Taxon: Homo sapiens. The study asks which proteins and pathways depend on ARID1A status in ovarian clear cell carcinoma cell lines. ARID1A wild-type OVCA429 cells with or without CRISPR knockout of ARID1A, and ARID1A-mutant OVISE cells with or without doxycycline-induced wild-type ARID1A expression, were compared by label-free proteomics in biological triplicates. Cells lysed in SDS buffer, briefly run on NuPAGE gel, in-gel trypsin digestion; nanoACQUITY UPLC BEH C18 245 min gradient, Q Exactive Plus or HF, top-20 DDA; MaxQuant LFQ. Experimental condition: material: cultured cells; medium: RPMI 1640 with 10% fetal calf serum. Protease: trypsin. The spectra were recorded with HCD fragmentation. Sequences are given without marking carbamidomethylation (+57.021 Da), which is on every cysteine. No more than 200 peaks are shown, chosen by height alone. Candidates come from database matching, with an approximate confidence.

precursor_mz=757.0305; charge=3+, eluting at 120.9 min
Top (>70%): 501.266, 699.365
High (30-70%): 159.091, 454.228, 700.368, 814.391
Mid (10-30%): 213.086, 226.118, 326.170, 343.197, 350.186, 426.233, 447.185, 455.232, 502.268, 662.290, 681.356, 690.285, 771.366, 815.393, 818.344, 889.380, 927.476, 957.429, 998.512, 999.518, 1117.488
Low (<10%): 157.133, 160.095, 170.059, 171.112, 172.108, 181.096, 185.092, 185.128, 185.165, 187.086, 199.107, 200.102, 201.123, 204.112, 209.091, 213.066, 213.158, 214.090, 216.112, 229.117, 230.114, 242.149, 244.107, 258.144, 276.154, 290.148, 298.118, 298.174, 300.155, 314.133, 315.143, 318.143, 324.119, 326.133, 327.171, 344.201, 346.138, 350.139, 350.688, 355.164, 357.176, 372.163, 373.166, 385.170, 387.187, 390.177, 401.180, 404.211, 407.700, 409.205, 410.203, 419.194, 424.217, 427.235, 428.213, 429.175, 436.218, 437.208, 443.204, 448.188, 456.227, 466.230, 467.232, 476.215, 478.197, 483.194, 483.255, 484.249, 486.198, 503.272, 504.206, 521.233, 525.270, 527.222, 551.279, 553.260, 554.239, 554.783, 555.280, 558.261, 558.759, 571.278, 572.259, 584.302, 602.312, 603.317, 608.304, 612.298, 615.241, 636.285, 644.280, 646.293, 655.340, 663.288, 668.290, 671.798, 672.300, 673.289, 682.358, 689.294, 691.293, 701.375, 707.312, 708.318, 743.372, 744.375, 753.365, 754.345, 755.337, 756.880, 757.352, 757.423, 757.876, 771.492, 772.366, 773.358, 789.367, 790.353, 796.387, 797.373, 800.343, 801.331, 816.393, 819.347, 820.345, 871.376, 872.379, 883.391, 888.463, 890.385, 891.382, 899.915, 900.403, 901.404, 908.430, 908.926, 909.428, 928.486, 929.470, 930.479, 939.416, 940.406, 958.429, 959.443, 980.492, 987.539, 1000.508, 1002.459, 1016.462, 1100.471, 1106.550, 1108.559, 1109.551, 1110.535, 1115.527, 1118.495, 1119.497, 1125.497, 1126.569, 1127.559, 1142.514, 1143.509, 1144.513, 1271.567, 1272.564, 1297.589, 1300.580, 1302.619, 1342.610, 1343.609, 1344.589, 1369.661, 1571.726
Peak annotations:
276.154,y2
404.211,y3
501.266,y4
602.312,y5
699.365,y6
350.186,y6^2+
814.391,y7
407.700,y7^2+
927.476,y8
998.512,y9
1126.569,y10
1369.661,y12
908.430,y16^2+
213.086,b2
326.170,b3
454.228,b4
551.279,b5
608.304,b6
771.366,b7
900.403,b8
957.429,b9
1143.509,b10
1271.567,b11
1342.610,b12
258.144,y2-18
387.187,y3-17
483.255,y4-18
584.302,y5-18
681.356,y6-18
796.387,y7-18
797.373,y7-17
1108.559,y10-18
1109.551,y10-17
554.783,y10-18^2+
899.915,y16-17^2+
436.218,b4-18
754.345,b7-17
939.416,b9-18
940.406,b9-17
1125.497,b10-18
185.092,a2
298.174,a3
426.233,a4
743.372,a7
157.133,internal AL-28
171.112,internal PT-28
172.108,internal QA-28
181.096,internal PT-18
185.128,internal AL
199.107,internal PT
200.102,internal QA
201.123,internal DL-28
216.112,internal GW-28
226.118,internal QP
229.117,internal DL
242.149,internal LQ
244.107,internal GW
300.155,internal ALD
314.133,internal DPT
315.143,internal WQ
318.143,internal PGY
357.176,internal DLQ
372.163,internal GWQ
424.217,internal PTPQ
428.213,internal QALD
443.204,internal GWQA
447.185,internal PGYE
504.206,internal PGYEG
553.260,internal PTPQE
690.285,internal PGYEGW
159.091,imm W
160.095,imm W isotope
214.090,b2 isotope
327.171,b3 isotope
350.688,y6^2+ isotope
427.235,a4 isotope
448.188,internal PGYE isotope
455.232,b4 isotope
502.268,y4 isotope
503.272,y4 2nd isotope
555.280,y10-18^2+ isotope
603.317,y5 isotope
682.358,y6-18 isotope
691.293,internal PGYEGW isotope
700.368,y6 isotope
701.375,y6 2nd isotope
744.375,a7 isotope
772.366,b7 isotope
815.393,y7 isotope
816.393,y7 2nd isotope
901.404,b8 isotope
908.926,y16^2+ isotope
909.428,y16^2+ 2nd isotope
928.486,y8 isotope
958.429,b9 isotope
999.518,y9 isotope
1144.513,b10 isotope
1272.564,b11 isotope
1343.609,b12 isotope
Best match: PDLQPGYEGWQALDPTPQEK (confidence 99%)
Error: -0.1 ppm
Matched intensity: 76%
Cleavages seen: 17 of 19
From protein: Protein-glutamine gamma-glutamyltransferase 2 (TGM2, P21980)
Protein's organism: Homo sapiens